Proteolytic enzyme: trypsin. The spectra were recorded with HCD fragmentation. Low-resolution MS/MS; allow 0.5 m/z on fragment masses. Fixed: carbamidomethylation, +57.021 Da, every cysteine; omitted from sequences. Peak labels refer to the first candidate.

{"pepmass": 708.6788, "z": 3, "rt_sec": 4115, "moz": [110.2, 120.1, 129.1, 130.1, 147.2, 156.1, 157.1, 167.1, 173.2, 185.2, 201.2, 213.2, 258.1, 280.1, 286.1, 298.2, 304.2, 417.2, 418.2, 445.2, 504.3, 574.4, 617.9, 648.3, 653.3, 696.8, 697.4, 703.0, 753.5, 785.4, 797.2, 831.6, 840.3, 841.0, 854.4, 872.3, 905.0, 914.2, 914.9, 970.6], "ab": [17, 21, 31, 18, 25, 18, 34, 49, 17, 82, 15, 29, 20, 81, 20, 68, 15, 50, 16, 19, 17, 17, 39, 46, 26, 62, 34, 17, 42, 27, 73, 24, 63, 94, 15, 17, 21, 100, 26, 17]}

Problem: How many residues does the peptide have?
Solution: 22 residues in total.

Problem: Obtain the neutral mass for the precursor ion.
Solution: Take the m/z, subtract 1.00728, multiply what remains by 3, and you get 2123.015 Da.

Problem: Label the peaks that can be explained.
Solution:
147.2: y1 +K
417.2: y4 +AAQ
504.3: y5 +S
648.3: y7 +GS
785.4: y8 +H
872.3: y9 +S
617.9: y13^2
653.3: y14^2 +A
696.8: y15^2 +S
753.5: y16^2 +L
797.2: y17^2 +S
840.3: y18^2 +S
914.2: y19^2 +F
970.6: y20^2 +L
185.2: b2 +PS
298.2: b3 +L
445.2: b4 +F
129.1: y1-H2O
258.1: y2-NH3
831.6: y18-H2O^2
905.0: y19-H2O^2
167.1: b2-H2O
280.1: b3-H2O
157.1: a2
574.4: y12^2 or b12-H2O^2
854.4: b18^2 or y9-H2O
703.0: p-H2O^3
110.2: imm. H
120.1: imm. F
418.2: y4 13C

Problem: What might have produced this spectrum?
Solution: PSLFSSLSASSTSSHGSSAAQK (99%)